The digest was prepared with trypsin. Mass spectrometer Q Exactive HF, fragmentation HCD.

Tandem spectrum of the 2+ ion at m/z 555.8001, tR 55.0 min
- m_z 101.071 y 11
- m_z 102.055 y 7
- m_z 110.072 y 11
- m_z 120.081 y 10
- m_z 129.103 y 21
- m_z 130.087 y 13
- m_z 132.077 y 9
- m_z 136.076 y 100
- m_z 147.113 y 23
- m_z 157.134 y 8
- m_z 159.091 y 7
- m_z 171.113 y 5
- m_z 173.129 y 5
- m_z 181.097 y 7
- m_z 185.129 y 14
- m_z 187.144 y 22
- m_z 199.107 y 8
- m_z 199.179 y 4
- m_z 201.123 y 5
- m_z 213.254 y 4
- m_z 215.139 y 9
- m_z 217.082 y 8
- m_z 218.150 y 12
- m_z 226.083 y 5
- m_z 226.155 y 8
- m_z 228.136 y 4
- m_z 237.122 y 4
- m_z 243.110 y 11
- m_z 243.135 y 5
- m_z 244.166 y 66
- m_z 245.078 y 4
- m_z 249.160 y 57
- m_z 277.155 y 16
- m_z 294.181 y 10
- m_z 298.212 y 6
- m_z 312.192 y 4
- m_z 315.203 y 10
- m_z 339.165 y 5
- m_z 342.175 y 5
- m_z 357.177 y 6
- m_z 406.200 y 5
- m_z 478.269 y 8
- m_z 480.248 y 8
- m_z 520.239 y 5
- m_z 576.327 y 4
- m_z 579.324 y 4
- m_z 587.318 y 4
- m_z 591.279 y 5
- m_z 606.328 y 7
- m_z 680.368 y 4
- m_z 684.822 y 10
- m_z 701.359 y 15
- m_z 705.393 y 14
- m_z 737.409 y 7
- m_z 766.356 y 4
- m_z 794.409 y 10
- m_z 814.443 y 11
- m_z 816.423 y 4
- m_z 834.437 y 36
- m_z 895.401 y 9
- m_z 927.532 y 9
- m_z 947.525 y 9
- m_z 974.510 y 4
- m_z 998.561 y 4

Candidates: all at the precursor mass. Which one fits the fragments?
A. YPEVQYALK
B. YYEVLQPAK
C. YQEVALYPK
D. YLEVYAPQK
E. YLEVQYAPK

E (YLEVQYAPK). The number of matched b and y ions is 2 for A, 4 for B, 5 for C, 7 for D and 10 for E.

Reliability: very likely, 90%
Explained peaks: 147.113 is y1+, 244.166 is y2+, 315.203 is y3+, 478.269 is y4+, 606.328 is y5+, 705.393 is y6+, 834.437 is y7+, 947.525 is y8+, 277.155 is b2+, 406.200 is b3+, 129.103 is y1-H2O+, 130.087 is y1-NH3+, 226.155 is y2-H2O+, 816.423 is y7-H2O+, 249.160 is a2+, 215.139 is int LE-CO, 228.136 is int VQ, 243.135 is int LE, 339.165 is int EVQ-H2O, 357.177 is int EVQ, 520.239 is int EVQY, 101.071 is imm(Q), 102.055 is imm(E), 136.076 is imm(Y)